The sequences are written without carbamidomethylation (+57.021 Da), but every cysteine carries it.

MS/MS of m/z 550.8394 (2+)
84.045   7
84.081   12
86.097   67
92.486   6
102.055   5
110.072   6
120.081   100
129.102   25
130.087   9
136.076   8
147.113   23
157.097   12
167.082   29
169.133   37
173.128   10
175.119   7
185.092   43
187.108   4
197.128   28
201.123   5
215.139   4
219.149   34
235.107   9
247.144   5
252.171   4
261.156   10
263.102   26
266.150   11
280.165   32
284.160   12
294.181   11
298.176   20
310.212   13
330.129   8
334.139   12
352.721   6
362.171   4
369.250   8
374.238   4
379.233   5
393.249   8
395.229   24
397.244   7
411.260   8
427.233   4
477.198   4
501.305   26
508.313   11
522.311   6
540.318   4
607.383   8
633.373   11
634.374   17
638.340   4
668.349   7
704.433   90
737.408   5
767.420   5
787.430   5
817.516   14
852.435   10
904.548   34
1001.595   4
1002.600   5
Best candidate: VPSLPVITFK
Posterior probability: 99%
Modifications: none
Matched intensity: 75%
Bonds covered: 9 of 9
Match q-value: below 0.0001
Protein: Cathepsin D (ctsd, A0A8C4I4Q0)
Protein positions: 321-330
Organism: Dicentrarchus labrax
Order not shown by the fragments: none
Ions assigned: y1+ (147.113), y2+ (294.181), y3+ (395.229), y4+ (508.313), y5+ (607.383), y6+ (704.433), y6++ (352.721), y7+ (817.516), y8+ (904.548), y9+ (1001.595), y9++ (501.305), b2+ (197.128), b3+ (284.160), b4+ (397.244), y1-H2O+ (129.102), y1-NH3+ (130.087), b3-H2O+ (266.150), b4-H2O+ (379.233), a2+ (169.133), a4+ (369.250), internal-PS-CO (157.097), internal-PS-H2O (167.082), internal-SL-CO (173.128), internal-PS (185.092), internal-SL (201.123), internal-IT (215.139), internal-PSL-H2O (280.165), internal-PSL (298.176), internal-LPV (310.212), internal-PVIT (411.260), Imm-K-NH3 (84.081), Imm-L/I (86.097), Imm-F (120.081), y9+ iso1 (1002.600)

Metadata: This sample is of Dicentrarchus labrax origin. Sample conditions: material: liver; time: 85 days of feeding. Proteins were subjected to digestion with trypsin. The spectra were recorded on Q Exactive.